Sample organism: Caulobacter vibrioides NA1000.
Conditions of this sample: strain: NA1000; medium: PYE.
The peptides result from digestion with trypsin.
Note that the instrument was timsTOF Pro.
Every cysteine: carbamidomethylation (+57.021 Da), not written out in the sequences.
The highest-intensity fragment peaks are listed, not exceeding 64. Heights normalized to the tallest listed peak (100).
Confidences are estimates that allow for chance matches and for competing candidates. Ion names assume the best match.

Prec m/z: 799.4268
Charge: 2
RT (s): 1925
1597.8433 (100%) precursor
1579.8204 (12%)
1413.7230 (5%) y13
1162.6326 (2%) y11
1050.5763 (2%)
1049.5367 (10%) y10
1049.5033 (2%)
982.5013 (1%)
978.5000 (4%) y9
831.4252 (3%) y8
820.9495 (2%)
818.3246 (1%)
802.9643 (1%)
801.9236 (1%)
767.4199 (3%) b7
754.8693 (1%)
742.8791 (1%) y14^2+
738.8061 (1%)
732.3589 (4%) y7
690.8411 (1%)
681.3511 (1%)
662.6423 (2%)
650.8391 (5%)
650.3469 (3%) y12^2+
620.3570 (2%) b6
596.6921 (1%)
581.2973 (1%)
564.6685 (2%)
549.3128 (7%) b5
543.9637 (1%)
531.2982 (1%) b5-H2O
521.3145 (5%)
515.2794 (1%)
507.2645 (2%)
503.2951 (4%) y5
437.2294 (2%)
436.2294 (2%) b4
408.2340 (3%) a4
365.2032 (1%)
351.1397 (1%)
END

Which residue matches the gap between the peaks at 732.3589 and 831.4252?
Taking the difference yields 99.0663, in agreement with valine (V), residue mass 99.0684.

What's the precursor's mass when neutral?
Using (m/z − 1.00728) × 2, the mass is 1596.839 Da.

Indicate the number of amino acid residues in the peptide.
Its length is 15 residues.

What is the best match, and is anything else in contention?
IANHLAFVNDSLAGR
Conf.: firm, 99%